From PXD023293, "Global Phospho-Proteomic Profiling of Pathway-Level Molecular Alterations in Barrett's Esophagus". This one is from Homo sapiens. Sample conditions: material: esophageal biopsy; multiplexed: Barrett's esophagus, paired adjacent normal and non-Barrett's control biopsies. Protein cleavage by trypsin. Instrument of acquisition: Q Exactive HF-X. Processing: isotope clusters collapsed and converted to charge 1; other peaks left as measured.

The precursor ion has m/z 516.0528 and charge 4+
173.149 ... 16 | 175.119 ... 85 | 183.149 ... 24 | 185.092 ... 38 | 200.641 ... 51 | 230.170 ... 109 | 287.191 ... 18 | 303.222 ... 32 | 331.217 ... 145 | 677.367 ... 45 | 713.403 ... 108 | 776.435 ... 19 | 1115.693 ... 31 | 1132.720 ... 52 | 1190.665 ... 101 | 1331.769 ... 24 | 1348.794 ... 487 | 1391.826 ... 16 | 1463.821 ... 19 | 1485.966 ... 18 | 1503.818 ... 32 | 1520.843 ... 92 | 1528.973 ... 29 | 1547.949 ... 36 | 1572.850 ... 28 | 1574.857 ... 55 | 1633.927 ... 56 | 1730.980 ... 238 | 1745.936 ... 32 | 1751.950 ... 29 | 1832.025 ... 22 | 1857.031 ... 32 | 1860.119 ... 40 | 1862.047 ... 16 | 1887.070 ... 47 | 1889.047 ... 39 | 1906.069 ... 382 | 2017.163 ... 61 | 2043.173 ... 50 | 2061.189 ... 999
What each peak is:
175.119: y1
230.170: whole tag
303.222: a1
331.217: b1
713.403: b5
1115.693: y5-NH3
1132.720: y5
1331.769: y7-NH3
1348.794: y7
1463.821: y8
1503.818: y9-NH3
1520.843: y9
1633.927: y10
1730.980: y11
1887.070: b11
2061.189: precursor
Proposed peptide: (tmt)-TPLGDSENK(tmt)K(tmt)ER
Assignment confidence: 99%
Runners-up: nothing close
Calculated monoisotopic mass: 2060.1835 Da; Precursor error: -0.7 ppm; Matched intensity: 68%; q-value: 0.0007; From protein: Exophilin-5 (EXPH5, Q8NEV8); Order not shown by the fragments: S6-E7, N8-E11